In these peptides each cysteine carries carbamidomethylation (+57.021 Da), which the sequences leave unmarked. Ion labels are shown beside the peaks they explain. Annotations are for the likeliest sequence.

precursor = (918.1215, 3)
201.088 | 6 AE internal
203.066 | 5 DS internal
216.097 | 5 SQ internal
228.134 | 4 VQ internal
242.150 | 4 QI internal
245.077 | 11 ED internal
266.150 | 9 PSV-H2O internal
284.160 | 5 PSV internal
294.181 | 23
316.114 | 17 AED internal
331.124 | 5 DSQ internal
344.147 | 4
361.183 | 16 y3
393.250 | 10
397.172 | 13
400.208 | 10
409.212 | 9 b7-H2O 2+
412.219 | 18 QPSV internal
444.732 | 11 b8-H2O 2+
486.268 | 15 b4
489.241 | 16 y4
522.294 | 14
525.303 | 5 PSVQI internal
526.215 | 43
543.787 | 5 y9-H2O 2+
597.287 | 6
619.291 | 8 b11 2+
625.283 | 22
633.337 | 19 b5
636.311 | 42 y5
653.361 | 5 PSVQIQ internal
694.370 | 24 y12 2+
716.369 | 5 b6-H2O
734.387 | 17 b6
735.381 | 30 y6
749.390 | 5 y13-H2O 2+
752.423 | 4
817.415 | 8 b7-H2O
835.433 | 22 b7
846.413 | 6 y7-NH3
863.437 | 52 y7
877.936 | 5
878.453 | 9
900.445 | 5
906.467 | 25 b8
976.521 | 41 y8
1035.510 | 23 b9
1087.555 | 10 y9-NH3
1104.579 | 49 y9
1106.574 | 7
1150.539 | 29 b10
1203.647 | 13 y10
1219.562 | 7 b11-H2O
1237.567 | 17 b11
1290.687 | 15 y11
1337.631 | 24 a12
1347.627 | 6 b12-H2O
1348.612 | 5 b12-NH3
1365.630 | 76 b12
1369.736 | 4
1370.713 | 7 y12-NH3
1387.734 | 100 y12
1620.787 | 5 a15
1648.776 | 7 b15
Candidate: RSEIFTTAEDSQPSVQIQVFQGER (confident)
Calculated monoisotopic mass: 2751.3464 Da; Mass error: -1.3 ppm; Matched intensity: 83%; Backbone bonds with an ion: 18 of 23; Measured neutral mass: 2751.343 Da; Residues whose order the peaks leave open: R1-I4, G22-R24

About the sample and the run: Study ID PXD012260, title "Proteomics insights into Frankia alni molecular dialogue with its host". The sample is from Frankia alni ACN14a. Sample conditions: strain: ACN14a. Enzyme used for proteolysis: trypsin. Analysis was carried out on Q Exactive.